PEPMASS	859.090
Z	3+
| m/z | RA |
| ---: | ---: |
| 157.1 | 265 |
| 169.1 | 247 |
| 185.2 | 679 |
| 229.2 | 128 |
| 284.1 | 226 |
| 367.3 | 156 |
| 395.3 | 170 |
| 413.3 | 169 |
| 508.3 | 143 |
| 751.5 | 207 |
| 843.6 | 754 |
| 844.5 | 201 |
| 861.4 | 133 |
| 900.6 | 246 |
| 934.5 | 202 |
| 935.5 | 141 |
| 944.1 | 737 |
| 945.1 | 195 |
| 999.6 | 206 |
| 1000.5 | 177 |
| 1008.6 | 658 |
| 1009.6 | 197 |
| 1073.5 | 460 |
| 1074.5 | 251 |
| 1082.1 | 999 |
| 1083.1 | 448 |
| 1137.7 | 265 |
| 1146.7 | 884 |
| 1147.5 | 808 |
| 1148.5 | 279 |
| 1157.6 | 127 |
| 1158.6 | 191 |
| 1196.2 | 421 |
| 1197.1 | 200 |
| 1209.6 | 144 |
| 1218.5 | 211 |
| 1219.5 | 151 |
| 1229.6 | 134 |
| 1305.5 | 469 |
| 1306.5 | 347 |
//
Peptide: ALVEFESNPEETR(+10.01)EPGSPPSVQR(+10.01) (confident)
Modifications: a heavy SILAC label on R13 and a heavy SILAC label on R23; Chemical formula: C97[13C]12H171N23[15N]8O40; Calculated mass: 2574.2465 Da; Intensity explained: 55%; Protein: Coiled-coil domain-containing protein 86 (CCDC86, Q9H6F5); Position in protein: 31-53; Taxon: Homo sapiens; Order not shown by the fragments: A1-V3, P9-T12, R13-E14, P15-R23
What each peak is: 934.5: y9, 1229.6: y11, 843.6: y15++, 900.6: y16++, 944.1: y17++, 1008.6: y18++, 1082.1: y19++, 1146.7: y20++, 284.1: b3, 413.3: b4, 999.6: y18-H2O++, 1137.7: y20-H2O++, 157.1: a2 or y2++, 185.2: y1 or b2, 395.3: b4-H2O or y3-NH3, 1196.2: y21++ or b22++, 935.5: y9 isotope

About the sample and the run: The material is from Homo sapiens. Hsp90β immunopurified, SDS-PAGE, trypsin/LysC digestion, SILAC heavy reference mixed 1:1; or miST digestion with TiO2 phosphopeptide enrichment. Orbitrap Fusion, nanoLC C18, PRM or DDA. Instrument | Orbitrap Fusion. Expect fragment mass errors of up to 0.5 m/z.